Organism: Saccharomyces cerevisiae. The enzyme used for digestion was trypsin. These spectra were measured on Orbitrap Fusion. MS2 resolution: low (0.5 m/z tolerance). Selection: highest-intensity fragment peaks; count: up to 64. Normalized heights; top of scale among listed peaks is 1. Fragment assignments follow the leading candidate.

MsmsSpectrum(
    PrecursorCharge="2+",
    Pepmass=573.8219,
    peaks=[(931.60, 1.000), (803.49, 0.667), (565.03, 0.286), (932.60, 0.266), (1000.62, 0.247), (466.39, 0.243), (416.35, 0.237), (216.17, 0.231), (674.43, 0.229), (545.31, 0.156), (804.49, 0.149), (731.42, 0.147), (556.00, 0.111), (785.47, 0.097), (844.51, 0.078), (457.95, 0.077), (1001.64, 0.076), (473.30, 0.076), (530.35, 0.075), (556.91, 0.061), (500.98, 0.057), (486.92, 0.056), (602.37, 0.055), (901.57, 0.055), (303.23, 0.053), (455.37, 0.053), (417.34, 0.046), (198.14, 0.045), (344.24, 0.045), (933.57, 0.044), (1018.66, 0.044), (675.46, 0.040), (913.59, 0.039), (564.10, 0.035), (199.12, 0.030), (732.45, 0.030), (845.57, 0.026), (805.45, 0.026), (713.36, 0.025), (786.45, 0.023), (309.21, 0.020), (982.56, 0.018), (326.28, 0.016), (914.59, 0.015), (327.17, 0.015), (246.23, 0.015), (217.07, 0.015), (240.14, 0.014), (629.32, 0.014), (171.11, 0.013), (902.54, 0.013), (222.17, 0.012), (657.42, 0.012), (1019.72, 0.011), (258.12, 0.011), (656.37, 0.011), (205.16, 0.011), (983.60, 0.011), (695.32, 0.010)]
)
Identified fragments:
- 246.23: y2 +VK
- 303.23: y3 +G
- 416.35: y4 +L
- 545.31: y5 +E
- 674.43: y6 +E
- 803.49: y7 +E
- 931.60: y8 +K
- 466.39: y8²⁺
- 530.35: y9²⁺ +K
- 216.17: b2 +SK
- 344.24: b3 +K
- 473.30: b4 +E
- 602.37: b5 +E
- 731.42: b6 +E
- 844.51: b7 +L
- 901.57: b8 +G
- 1000.62: b9 +V
- 785.47: y7-H2O
- 913.59: y8-H2O
- 198.14: b2-H2O
- 455.37: b4-H2O
- 713.36: b6-H2O
- 565.03: p-H2O²⁺
- 417.34: y4 13C
- 675.46: y6 13C
- 732.45: b6 13C
- 804.49: y7 13C
- 845.57: b7 13C
- 902.54: b8 13C
- 932.60: y8 13C
- 1001.64: b9 13C
Candidate sequences: {"SKKEEELGVK": "99%"}
Modifications: none; Elemental formula: C49H87N13O18; Calculated mass: 1145.6292 Da; Explained intensity: 86%; From protein: Transcription regulatory protein SNF2 (SNF2, P22082); Protein's organism: Saccharomyces cerevisiae; Neutral mass: 1145.629 Da; Stretches of unproven order: none